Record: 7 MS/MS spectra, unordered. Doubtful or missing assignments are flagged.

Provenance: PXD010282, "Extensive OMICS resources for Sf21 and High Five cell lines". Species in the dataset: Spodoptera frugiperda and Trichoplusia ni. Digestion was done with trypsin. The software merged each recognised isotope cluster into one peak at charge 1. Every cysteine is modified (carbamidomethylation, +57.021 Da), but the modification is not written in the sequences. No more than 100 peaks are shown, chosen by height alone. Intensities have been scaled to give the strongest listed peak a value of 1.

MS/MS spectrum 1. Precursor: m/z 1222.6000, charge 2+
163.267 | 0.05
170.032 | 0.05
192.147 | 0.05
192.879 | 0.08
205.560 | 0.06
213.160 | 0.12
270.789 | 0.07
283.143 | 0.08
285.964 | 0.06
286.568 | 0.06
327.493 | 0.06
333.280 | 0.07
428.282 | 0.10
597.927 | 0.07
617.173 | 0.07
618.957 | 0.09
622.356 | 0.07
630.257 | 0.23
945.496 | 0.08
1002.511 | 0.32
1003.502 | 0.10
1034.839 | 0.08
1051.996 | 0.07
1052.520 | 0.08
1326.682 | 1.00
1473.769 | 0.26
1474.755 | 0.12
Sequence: VLEPGQTMDFPNIGAAQCSPLAK
Estimated confidence: fairly confident
PTMs: only the fixed ones | Molecular formula: C106H170N28O34S2 | Share of listed intensity explained: 64%
Matched peaks: 1326.682 -> y_13, 1002.511 -> y_10, 1473.769 -> y_14, 630.257 -> int(PGQTMD), 213.160 -> b_2, 428.282 -> y_4, 283.143 -> int(PGQ), 945.496 -> y_9, 1051.996 -> y_20^2

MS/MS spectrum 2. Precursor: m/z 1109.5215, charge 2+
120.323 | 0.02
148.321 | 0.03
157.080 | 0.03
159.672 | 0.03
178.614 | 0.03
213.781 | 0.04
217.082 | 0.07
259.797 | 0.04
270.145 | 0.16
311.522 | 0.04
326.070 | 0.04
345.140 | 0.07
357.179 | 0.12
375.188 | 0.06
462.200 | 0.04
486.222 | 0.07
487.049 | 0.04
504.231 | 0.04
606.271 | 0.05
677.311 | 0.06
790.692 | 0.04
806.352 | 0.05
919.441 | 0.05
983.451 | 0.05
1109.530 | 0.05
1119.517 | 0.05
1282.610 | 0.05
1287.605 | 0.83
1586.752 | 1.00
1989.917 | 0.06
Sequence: SSISEQPTTPAAELEADADASK
Estimated confidence: fairly confident
PTMs: none | Molecular formula: C91H148N24O40 | Share of listed intensity explained: 83%
Matched peaks: 1586.752 -> y_16, 1287.605 -> y_13, 270.145 -> b_3-H2O, 357.179 -> b_4-H2O, 486.222 -> b_5-H2O, 217.082 -> int(SE), 345.140 -> int(SEQ), 677.311 -> y_7, 375.188 -> b_4, 919.441 -> y_9, 1119.517 -> y_11, 806.352 -> y_8, 606.271 -> y_6, 1109.530 -> precursor^2, 504.231 -> b_5

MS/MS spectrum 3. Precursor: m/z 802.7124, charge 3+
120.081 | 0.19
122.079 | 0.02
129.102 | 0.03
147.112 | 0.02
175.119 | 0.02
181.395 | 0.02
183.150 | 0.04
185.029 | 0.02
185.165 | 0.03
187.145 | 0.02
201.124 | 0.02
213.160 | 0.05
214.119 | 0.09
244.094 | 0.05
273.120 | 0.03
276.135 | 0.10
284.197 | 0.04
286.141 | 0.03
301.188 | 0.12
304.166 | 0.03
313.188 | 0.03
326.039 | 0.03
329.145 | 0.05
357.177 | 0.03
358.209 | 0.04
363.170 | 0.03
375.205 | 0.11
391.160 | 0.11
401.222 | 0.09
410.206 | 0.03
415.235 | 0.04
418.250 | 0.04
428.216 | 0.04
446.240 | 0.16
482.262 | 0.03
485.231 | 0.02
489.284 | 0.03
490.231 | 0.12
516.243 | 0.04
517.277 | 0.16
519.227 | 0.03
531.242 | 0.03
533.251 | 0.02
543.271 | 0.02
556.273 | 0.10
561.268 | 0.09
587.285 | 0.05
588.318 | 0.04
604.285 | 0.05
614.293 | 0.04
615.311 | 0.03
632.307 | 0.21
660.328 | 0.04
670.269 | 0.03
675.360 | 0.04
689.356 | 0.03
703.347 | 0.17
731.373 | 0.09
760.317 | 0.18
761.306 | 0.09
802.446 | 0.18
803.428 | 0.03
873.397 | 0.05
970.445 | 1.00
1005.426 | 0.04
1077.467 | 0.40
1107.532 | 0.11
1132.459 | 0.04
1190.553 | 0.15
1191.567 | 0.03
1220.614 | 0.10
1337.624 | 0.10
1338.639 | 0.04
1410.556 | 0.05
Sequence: KDTNSLSSEDIFVPINDDDGPK
Estimated confidence: fairly confident
PTMs: none | Molecular formula: C102H160N26O41 | Share of listed intensity explained: 39%
Matched peaks: 970.445 -> y_9, 1077.467 -> b_10, 120.081 -> imm(F), 760.317 -> y_7, 1190.553 -> b_11, 301.188 -> y_3, 1337.624 -> b_12, 873.397 -> y_8, 531.242 -> y_5, 670.269 -> int(PINDDD), 129.102 -> y_1-H2O, 147.112 -> y_1

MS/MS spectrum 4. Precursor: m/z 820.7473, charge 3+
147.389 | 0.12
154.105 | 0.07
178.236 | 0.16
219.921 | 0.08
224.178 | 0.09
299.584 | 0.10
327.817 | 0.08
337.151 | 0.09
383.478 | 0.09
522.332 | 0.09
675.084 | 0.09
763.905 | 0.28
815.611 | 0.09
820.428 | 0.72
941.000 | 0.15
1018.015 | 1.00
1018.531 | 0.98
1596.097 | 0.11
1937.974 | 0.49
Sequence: EAGPAPGPEQGPEPARPPASPTPPR
Estimated confidence: tentative
Matched peaks: 1018.015 -> y_20^2, 1937.974 -> y_19, 763.905 -> y_15^2, 941.000 -> y_18^2, 337.151 -> b_4-H2O

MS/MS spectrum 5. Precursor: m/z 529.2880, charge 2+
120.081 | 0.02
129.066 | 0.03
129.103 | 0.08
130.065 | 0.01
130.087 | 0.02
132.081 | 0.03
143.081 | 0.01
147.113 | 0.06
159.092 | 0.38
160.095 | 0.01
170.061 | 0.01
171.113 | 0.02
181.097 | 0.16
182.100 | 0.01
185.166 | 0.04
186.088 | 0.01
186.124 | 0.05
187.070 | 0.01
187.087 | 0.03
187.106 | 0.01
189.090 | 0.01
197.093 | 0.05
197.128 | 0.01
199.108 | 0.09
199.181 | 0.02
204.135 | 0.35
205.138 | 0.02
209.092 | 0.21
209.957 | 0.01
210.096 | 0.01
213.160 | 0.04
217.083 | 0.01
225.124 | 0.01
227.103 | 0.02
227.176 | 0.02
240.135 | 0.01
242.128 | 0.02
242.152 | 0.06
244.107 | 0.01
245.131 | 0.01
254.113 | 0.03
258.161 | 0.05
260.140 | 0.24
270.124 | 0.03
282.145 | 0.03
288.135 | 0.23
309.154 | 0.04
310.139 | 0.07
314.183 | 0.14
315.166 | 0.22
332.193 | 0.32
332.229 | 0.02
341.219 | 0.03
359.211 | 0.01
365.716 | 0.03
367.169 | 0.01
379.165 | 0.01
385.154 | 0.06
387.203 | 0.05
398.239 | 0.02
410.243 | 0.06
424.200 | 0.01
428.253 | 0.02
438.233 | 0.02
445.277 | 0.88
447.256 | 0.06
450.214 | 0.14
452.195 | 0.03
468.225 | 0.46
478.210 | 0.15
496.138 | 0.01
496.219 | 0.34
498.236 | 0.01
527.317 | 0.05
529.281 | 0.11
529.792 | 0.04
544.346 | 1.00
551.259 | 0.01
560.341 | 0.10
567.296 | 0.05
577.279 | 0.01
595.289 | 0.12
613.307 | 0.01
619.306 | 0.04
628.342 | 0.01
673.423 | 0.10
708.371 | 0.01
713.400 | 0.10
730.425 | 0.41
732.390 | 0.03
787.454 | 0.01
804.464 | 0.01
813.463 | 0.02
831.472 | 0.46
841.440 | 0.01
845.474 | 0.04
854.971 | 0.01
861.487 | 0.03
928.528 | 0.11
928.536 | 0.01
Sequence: EPTWVLQGK
Estimated confidence: confident
PTMs: none | Molecular formula: C49H76N12O14 | Share of listed intensity explained: 73%
Matched peaks: 544.346 -> y_5, 445.277 -> y_4, 831.472 -> y_7, 730.425 -> y_6, 159.092 -> imm(W), 204.135 -> y_2, 496.219 -> b_4-H2O, 332.193 -> y_3, 260.140 -> int(TW-CO), 288.135 -> int(TW), 315.166 -> y_3-NH3, 209.092 -> b_2-H2O, 314.183 -> y_3-H2O, 595.289 -> b_5-H2O, 928.528 -> y_8, 713.400 -> y_6-NH3, 199.108 -> a_2, 129.103 -> y_1-H2O, 310.139 -> b_3-H2O, 147.113 -> y_1, 242.152 -> int(LQ), 387.203 -> int(TWV), 186.124 -> y_2-H2O, 527.317 -> y_5-NH3, 185.166 -> int(VL-CO), 213.160 -> int(VL), 341.219 -> int(VLQ), 270.124 -> int(TW-H2O), 365.716 -> y_6^2, 227.103 -> b_2, 130.087 -> y_1-NH3, 428.253 -> y_4-NH3, 205.138 -> y_2 13C, 398.239 -> int(VLQG), 813.463 -> y_7-H2O, 210.096 -> b_2-H2O 13C, 160.095 -> imm(W) 13C, 187.106 -> y_2-NH3, 708.371 -> b_6-H2O, 186.088 -> int(QG)

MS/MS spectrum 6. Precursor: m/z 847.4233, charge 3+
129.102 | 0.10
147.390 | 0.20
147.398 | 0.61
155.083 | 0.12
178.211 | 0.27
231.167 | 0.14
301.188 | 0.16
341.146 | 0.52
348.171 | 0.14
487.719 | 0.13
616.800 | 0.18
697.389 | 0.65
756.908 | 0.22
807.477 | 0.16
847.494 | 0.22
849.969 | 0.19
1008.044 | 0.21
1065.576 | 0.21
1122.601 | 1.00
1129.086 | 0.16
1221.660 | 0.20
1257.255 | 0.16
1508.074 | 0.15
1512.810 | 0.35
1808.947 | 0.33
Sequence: GEPGADGMQGKPGHVGPTGLPGLEGPK
Estimated confidence: fairly confident
PTMs: none | Molecular formula: C109H174N32O36S | Share of listed intensity explained: 59%
Matched peaks: 1122.601 -> y_12, 697.389 -> y_7, 341.146 -> b_4, 1512.810 -> y_16, 1808.947 -> y_19-NH3, 756.908 -> y_16^2, 1065.576 -> y_11, 1221.660 -> y_13, 1129.086 -> y_24^2, 301.188 -> y_3, 155.083 -> int(PG), 129.102 -> y_1-H2O

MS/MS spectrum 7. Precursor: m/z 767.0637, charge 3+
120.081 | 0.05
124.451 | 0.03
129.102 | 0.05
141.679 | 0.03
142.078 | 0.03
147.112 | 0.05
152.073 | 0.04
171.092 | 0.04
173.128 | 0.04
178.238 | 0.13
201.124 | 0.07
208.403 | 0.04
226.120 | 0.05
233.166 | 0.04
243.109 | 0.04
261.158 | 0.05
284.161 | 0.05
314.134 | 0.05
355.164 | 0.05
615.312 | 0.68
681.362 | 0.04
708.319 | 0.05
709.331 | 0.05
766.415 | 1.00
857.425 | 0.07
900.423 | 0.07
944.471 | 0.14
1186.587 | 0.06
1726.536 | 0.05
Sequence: STINTSLPVSINQSEIPQENK
Estimated confidence: fairly confident
PTMs: none | Molecular formula: C97H163N27O37 | Share of listed intensity explained: 45%
Matched peaks: 615.312 -> y_5, 944.471 -> y_8, 201.124 -> int(SL), 857.425 -> y_7, 1186.587 -> y_10, 129.102 -> y_1-H2O, 261.158 -> y_2, 226.120 -> int(PQ), 147.112 -> y_1, 284.161 -> b_3-H2O, 355.164 -> int(PQE), 243.109 -> int(NQ), 173.128 -> int(SL-CO)